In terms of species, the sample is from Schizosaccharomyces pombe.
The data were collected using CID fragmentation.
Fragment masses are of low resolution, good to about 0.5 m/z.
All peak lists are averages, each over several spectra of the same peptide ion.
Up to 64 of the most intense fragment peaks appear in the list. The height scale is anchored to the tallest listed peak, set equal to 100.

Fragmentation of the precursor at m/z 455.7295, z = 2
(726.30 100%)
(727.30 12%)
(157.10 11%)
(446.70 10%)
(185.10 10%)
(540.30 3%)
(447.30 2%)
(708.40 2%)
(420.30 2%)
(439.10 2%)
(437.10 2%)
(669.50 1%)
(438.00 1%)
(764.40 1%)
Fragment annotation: y4 (540.30), y6 (726.30), b2 (185.10), b7 (764.40), a2 (157.10), prec-H2O(2+) (446.70), y6+i (727.30)
Putative peptide: AIGETYEK 99%
Mods: none
Monoisotopic mass: 909.4444 Da
Share of listed intensity explained: 92%
Source protein: Pentafunctional AROM polypeptide (aro1, Q9P7R0)
Order not shown by the fragments: A1-I2, G3-E4, T5-E7